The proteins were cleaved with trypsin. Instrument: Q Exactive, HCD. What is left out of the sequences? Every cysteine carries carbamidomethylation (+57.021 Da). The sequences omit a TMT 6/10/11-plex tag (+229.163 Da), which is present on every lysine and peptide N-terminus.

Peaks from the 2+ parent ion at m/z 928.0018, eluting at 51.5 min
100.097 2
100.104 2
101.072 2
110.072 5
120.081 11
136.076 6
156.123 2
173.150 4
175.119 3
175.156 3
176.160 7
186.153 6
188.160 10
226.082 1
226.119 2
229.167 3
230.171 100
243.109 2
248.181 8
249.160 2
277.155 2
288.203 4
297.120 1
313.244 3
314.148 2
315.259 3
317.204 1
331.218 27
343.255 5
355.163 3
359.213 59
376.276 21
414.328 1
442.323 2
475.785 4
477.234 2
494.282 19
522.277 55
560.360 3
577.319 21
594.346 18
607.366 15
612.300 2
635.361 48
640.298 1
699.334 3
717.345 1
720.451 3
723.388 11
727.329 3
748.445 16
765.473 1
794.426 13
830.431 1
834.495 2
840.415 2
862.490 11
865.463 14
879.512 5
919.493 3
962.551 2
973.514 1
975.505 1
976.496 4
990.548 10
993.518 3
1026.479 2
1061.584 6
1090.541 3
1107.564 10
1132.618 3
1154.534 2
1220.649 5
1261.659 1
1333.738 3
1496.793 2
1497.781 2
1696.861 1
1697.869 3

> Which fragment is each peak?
{"230.171": "cleaved tag", "359.213": "b1", "522.277": "b2", "635.361": "b3", "331.218": "a1", "577.319": "y2-17", "376.276": "y1", "494.282": "a2", "594.346": "y2", "748.445": "b4", "607.366": "a3", "865.463": "y5", "794.426": "y4", "862.490": "b5", "723.388": "y3", "990.548": "b6", "1107.564": "y7", "136.076": "immonium Y", "1061.584": "b7", "1220.649": "y8", "976.496": "y6-17", "993.518": "y6", "1333.738": "y9", "720.451": "a4", "919.493": "precursor-17^2+", "1090.541": "y7-17", "1132.618": "b8", "962.551": "a6", "101.072": "immonium Q", "1496.793": "y10", "249.160": "int(YL-28)", "243.109": "int(NQ)", "314.148": "int(NQA)", "834.495": "a5", "277.155": "int(YL)", "973.514": "b6-17", "975.505": "y6-18", "1261.659": "b9"}

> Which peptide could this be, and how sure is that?
- EYLLNQAAEW(+31.99)K (prob. 90%)

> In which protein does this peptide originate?
Beta-taxilin (Txlnb, Q8VBT1), residues 336 to 346.